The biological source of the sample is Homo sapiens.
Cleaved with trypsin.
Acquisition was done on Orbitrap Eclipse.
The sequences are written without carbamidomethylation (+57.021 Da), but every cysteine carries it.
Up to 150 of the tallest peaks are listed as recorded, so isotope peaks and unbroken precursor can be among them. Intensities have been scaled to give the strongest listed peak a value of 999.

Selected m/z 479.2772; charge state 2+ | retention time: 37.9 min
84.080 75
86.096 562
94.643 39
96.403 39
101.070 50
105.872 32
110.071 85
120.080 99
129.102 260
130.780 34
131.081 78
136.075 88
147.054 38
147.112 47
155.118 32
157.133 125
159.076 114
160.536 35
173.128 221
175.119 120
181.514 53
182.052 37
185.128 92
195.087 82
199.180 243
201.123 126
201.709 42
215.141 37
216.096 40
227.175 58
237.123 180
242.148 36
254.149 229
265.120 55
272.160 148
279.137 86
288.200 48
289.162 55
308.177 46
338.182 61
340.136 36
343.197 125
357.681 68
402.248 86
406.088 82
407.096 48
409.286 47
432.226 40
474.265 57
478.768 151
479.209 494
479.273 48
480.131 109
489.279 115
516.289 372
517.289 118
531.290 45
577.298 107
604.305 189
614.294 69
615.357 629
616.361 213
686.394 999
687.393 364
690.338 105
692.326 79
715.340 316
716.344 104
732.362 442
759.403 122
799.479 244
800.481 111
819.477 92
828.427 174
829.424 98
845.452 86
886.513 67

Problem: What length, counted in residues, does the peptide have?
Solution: Residues: 9.

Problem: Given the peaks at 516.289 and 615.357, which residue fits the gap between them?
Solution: The peaks are 99.068 apart, matching valine (V) with residue mass 99.068.

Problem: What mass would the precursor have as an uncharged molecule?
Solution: From (m/z − 1.00728) × 2 we get 956.540 Da.

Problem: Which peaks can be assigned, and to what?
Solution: 86.096 = immonium L/I, 131.081 = a2, 157.133 = int(LA-CO), 159.076 = b2, 173.128 = int(SL-CO), 175.119 = y1, 185.128 = int(LA), 201.123 = int(SL), 254.149 = b3-H2O, 272.160 = b3, 288.200 = y2, 343.197 = b4, 402.248 = y3, 516.289 = y4, 517.289 = y4 isotope, 615.357 = y5, 616.361 = y5 isotope, 686.394 = y6, 687.393 = y6 isotope, 799.479 = y7, 800.481 = y7 isotope, 886.513 = y8

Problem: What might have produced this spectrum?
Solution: ASLAVNNIR, high

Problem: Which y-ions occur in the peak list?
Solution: y1, y2, y3, y4, y5, y6, y7 and y8.

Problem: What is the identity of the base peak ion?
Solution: m/z 686.394 represents y6, namely the last 6 residues (AVNNIR), charge 1+.

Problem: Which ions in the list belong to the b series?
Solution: b2, b3 and b4.